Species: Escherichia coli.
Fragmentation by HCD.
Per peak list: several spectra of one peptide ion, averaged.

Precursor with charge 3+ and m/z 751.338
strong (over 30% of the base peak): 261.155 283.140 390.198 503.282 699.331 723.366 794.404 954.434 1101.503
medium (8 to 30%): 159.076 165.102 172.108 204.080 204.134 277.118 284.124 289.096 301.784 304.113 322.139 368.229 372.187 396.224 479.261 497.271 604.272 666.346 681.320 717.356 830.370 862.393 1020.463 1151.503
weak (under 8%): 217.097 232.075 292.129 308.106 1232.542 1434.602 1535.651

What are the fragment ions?
  204.134 y2
  261.155 y3
  390.198 y4
  503.282 y5
  666.346 y6
  723.366 y7
  794.404 y8
  954.434 y9
  1101.503 y10
  1232.542 y11
  1434.602 y13
  1535.651 y14
  159.076 b2
  322.139 b3
  604.272 b6
  717.356 b7
  1020.463 b10
  1151.503 b11
  372.187 y4-H2O
  204.080 internal C(cam)A-CO
  232.075 internal C(cam)A
  283.140 internal PGQ
  289.096 internal C(cam)AG
  292.129 internal AGY
  304.113 internal TSN(deam)
  308.106 internal FC(cam)
  396.224 internal PGQI
  497.271 internal PGQIT

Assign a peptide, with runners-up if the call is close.
SAYPGQITSN(deam)MFC(cam)AGYLEGGK [confident, 99%]